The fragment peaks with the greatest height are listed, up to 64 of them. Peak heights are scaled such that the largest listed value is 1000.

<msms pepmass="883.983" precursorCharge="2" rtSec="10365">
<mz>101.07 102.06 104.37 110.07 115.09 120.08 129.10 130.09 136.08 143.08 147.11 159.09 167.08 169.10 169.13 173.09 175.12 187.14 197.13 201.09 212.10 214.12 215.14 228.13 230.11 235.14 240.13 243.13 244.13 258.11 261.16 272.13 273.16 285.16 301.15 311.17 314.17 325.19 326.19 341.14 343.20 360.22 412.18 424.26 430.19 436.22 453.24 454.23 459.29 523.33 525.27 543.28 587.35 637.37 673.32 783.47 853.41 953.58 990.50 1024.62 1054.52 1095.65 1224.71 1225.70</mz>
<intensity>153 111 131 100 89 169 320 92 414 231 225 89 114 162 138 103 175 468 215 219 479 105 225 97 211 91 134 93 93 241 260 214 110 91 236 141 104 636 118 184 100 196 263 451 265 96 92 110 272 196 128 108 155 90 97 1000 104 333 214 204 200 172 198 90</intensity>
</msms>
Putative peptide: GTAAEIEAAGIPVQVVNK
Reliability: very high
Modifications: none | Elemental formula: C77H131N21O26 | Bond coverage: 13 of 17 | Taxon: Bordetella bronchiseptica | Residues whose order the peaks leave open: G1-A3, G10-I11, P12-V13
Matched peaks: {"783.47": "y7", "325.19": "internal PVQ", "212.10": "b3-H2O", "424.26": "internal PVQV", "953.58": "y9", "129.10": "y1-H2O", "459.29": "y4", "430.19": "b5", "412.18": "b5-H2O", "261.16": "y2", "301.15": "b4", "143.08": "internal AA", "147.11": "y1", "215.14": "internal EI-CO", "201.09": "internal AE", "197.13": "internal PV", "272.13": "internal AAE", "230.11": "b3", "1024.62": "y10", "1224.71": "y12", "360.22": "y3", "1095.65": "y11", "587.35": "y5", "101.07": "imm Q", "169.13": "internal PV-CO", "525.27": "b6-H2O", "102.06": "imm E", "273.16": "a4", "543.28": "b6", "214.12": "internal VN", "853.41": "b10-H2O", "314.17": "internal AEI", "173.09": "internal TA", "343.20": "y3-NH3", "228.13": "internal VQ", "244.13": "y2-NH3", "243.13": "internal EI", "130.09": "y1-NH3", "637.37": "internal PVQVVN", "115.09": "internal AA-CO"}

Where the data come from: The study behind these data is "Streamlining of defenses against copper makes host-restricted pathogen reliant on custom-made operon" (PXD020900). Source species: Bordetella bronchiseptica. French press lysis; ultracentrifugation into soluble and insoluble fractions; short SDS-PAGE stacking, one gel slice per sample, in-gel trypsin digestion; nanoLC C18 500 mm, 170 min gradient; Q Exactive HCD top-15 DDA. Conditions of this sample: material: cells; medium: Stainer-Scholte medium. Digest: trypsin. Instrument for these spectra: Q Exactive.